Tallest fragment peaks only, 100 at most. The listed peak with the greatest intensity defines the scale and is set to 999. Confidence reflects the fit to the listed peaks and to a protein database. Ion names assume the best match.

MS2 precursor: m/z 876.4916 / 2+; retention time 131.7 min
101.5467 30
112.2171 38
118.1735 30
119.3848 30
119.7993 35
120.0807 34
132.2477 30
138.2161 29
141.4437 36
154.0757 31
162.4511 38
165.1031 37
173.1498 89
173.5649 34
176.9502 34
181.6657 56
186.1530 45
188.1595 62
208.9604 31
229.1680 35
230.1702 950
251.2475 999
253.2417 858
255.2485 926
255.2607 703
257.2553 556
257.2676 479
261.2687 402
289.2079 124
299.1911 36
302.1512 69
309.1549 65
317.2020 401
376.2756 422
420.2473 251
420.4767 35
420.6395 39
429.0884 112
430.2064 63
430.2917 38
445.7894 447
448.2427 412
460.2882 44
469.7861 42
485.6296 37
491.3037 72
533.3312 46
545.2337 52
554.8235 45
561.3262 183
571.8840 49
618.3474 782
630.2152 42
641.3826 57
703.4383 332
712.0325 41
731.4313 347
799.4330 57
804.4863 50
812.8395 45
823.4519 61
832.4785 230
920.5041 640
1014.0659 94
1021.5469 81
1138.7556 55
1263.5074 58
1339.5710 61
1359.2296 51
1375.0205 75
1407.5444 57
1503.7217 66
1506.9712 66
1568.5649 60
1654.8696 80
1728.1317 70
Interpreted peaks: y1 = 376.2756 | y2 = 491.3037 | y5 = 823.4519 | y6 = 920.5041 | y7 = 1021.5469 | b1 = 317.2020 | b2 = 448.2427 | b3 = 561.3262 | b4 = 618.3474 | b5 = 731.4313 | b6 = 832.4785 | a1 = 289.2079 | a2 = 420.2473 | a3 = 533.3312 | a5 = 703.4383 | a6 = 804.4863 | internal-MLG = 302.1512 | internal-PGFQ = 430.2064 | internal-PGFQD = 545.2337 | imm F = 120.0807 | intact tag = 230.1702
Shortlist:
  [TMT6plex]-SMLGLTPGFQDK[TMT6plex]	near certain
Modified residues: a TMT 6/10/11-plex tag on the N-terminus and a TMT 6/10/11-plex tag on K12
Calculated monoisotopic mass: 1750.9693 Da
Error: -0.4 ppm
Matched intensity: 42%
Cleavages seen: 9 of 11
From protein: Glutamate dehydrogenase (A0A3Q2DEG7)
Position in protein: 244-255
Protein's organism: Cyprinodon variegatus
Measured neutral mass: 1750.969 Da
Cleavage: one end was not made by the enzyme

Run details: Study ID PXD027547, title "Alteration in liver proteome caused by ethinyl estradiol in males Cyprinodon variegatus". Sample origin: Cyprinodon variegatus. Sample details: run type: fraction series; material: liver; sex: male; TMT mix: 5 ethinyl estradiol 100 ng/L pools and 5 solvent control (DMSO) pools; time: 7 days exposure. Proteins were cut into peptides with trypsin. Instrument: LTQ Orbitrap Elite.